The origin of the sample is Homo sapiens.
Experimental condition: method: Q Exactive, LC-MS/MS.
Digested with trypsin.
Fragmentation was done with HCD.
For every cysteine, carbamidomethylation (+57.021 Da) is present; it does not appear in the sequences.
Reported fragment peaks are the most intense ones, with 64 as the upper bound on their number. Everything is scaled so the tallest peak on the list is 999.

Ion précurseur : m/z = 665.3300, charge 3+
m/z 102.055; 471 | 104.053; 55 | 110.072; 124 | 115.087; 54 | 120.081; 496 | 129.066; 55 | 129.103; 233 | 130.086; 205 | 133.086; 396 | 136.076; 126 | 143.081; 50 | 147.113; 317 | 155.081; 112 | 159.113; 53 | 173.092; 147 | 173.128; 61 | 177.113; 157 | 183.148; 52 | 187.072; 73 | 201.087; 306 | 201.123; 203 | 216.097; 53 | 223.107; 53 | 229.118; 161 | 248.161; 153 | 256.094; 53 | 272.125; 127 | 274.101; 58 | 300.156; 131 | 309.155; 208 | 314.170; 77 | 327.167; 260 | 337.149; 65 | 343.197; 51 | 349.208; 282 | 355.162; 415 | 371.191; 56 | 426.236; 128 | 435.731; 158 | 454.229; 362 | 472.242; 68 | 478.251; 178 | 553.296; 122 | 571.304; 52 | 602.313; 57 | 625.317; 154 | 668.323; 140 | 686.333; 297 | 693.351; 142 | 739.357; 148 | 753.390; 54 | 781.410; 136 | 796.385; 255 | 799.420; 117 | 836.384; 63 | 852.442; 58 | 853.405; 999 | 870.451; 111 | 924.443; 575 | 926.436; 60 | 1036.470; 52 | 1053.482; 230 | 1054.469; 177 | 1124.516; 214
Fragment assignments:
  102.055 a1
  115.087 internal AA-CO
  120.081 immonium F
  129.066 internal AG
  129.103 y1-H2O
  130.086 y1-NH3
  143.081 internal AA
  147.113 y1
  173.092 internal AE-CO
  187.072 b2
  201.087 internal AE
  201.123 internal DL-CO
  229.118 internal DL
  248.161 y2
  256.094 b3-H2O
  272.125 internal AAE
  274.101 b3
  300.156 internal DLA
  314.170 internal VVD
  343.197 internal GSVV
  349.208 y3
  355.162 b4-H2O
  371.191 internal DLAA
  454.229 b5-H2O
  472.242 b5
  478.251 y4
  553.296 b6-H2O
  571.304 b6
  625.317 y5
  668.323 b7-H2O
  686.333 b7
  739.357 y6
  781.410 b8-H2O
  796.385 y7
  799.420 b8
  836.384 y8-NH3
  852.442 b9-H2O
  853.405 y8
  870.451 b9
  924.443 y9
  1036.470 y10-NH3
  1053.482 y10
  1124.516 y11
Candidate sequences:
  EGSVVVDLAAEAGGNFETTK [99%]
Elemental formula: C85H136N22O33
Intensity explained: 77%
Taxon: Homo sapiens
Stretches of unproven order: E1-G2